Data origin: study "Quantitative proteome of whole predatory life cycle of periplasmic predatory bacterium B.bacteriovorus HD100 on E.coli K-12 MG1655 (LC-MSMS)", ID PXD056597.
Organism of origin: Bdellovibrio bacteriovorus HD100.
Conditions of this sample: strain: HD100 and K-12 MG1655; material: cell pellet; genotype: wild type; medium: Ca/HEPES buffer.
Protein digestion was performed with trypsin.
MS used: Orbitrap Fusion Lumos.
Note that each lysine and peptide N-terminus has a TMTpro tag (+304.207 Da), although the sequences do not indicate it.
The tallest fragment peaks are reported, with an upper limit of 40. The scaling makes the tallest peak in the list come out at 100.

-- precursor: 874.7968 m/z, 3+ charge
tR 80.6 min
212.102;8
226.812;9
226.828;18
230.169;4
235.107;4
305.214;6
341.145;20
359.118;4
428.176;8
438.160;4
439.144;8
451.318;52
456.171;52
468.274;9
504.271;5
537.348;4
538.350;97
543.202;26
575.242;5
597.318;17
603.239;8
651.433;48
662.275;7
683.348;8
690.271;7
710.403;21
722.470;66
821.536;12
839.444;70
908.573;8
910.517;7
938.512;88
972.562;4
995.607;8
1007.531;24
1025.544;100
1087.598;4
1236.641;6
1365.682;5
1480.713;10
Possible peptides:
- YELEVSPNEDFSSVALSK | 99%
Elemental formula: C105[13C]14H186N22[15N]4O39
Mass error: -1.4 ppm
Share of listed intensity explained: 88%
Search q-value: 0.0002
Measured neutral mass: 2621.369 Da
Peak labels: 1025.544: b6, 538.350: y2, 938.512: b5, 839.444: b4, 722.470: y4, 451.318: y1, 456.171: internal PNED, 651.433: y3, 1007.531: b6-H2O, 710.403: b3, 341.145: internal PNE, 597.318: b2, 821.536: y5, 1480.713: b10, 468.274: b1, 908.573: y6, 212.102: internal PN, 428.176: internal SPNE, 995.607: y7, 603.239: internal PNEDF, 910.517: a5, 690.271: internal PNEDFS, 305.214: tag ion, 1236.641: b8, 1365.682: b9, 359.118: internal NED, 235.107: internal FS